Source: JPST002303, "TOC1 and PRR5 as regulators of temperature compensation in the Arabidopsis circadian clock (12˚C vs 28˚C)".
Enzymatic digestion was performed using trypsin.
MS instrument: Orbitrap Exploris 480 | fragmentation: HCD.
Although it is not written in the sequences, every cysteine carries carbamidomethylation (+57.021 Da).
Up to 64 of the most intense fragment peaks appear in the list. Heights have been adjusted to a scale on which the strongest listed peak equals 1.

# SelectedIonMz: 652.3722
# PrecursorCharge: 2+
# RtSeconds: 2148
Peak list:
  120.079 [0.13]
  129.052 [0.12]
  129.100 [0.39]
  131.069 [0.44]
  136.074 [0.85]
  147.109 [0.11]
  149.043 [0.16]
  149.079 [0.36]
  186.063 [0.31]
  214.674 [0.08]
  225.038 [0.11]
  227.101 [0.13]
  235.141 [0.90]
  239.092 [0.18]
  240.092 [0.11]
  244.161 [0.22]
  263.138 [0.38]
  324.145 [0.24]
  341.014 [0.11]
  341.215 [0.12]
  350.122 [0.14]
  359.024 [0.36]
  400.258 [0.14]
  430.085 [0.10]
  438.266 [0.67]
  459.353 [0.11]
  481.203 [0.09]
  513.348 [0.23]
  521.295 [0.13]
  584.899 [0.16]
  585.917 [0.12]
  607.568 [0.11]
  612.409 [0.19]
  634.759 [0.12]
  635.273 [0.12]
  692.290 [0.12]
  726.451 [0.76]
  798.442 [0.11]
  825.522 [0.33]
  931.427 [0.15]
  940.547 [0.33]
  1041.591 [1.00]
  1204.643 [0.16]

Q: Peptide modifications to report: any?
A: The answer is no.

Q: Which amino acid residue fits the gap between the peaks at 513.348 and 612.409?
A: Difference 99.061, in line with valine (V) (residue mass 99.068).

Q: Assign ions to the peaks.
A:
147.109 → y1
244.161 → y2
400.258 → y3
513.348 → y4
612.409 → y5
726.451 → y6
825.522 → y7
940.547 → y8
1041.591 → y9
521.295 → y9^2
1204.643 → y10
263.138 → b2
129.100 → y1-H2O
235.141 → a2
136.074 → immonium Y

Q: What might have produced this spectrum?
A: VYTDVNVIRPK (secure)